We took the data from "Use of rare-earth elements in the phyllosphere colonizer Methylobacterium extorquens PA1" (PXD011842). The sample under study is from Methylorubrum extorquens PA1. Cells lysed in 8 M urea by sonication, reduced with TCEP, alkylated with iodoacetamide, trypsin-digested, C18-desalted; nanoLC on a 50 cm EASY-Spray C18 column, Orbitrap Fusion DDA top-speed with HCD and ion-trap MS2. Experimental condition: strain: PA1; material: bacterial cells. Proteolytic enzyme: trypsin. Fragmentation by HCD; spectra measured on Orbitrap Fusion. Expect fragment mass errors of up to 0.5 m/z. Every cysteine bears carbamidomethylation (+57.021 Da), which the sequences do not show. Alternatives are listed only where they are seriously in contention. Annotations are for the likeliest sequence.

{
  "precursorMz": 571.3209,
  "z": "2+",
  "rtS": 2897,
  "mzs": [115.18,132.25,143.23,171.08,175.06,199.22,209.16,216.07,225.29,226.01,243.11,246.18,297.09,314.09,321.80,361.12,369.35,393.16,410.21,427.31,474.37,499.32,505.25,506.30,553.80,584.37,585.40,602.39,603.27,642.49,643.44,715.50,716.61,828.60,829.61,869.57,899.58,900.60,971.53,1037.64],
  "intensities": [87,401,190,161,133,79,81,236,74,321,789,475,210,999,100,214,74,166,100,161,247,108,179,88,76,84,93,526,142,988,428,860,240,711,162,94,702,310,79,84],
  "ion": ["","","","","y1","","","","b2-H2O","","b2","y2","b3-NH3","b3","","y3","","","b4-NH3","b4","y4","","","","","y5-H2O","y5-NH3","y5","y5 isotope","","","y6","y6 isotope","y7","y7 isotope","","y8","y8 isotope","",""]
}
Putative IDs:
1) NQALLQIDAR | confident, 99%
Chemical formula: C48H84N16O16; Precursor mass error: +1.9 ppm; Matched intensity: 64%; Bond coverage: 8 of 9; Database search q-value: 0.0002; Protein: 5'-nucleotidase SurE (surE, A9VY48); Species: Methylorubrum extorquens; Neutral mass: 1140.627 Da; Residues whose order the peaks leave open: N1-Q2